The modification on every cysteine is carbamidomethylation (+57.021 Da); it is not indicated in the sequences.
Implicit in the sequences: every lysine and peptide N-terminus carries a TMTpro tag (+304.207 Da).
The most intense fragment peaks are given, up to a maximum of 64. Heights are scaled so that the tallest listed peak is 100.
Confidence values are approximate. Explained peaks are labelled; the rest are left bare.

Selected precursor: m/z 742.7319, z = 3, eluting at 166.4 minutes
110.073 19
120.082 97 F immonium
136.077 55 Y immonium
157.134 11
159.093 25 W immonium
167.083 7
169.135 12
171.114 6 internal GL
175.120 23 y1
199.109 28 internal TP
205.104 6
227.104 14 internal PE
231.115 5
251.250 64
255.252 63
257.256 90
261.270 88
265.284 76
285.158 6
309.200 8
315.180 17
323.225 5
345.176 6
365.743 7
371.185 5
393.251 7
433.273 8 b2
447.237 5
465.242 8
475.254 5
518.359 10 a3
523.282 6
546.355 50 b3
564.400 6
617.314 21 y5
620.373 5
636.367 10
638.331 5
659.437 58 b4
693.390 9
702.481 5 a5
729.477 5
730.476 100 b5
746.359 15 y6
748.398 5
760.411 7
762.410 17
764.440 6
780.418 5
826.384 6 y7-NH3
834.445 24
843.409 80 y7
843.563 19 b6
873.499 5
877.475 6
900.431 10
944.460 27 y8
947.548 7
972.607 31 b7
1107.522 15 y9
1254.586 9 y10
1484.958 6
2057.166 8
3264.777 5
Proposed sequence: AGLLALEFYTPEAANWR [very strong, 99%]
Mods: only the fixed ones
Elemental formula: C98[13C]7H157N23[15N]2O28
Precursor mass error: -3.0 ppm
Explained intensity: 51%
Bond coverage: 12 of 16
Measured neutral mass: 2225.174 Da

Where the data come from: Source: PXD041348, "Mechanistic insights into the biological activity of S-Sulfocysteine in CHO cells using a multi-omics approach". The material is from Cricetulus griseus. The sample: run type: fraction series; strain: CHO-K1 GS; material: cells; extract: tryptic peptides, high pH reversed-phase fraction; fraction: fraction 4. The enzyme used for digestion was trypsin. Measured on timsTOF Pro.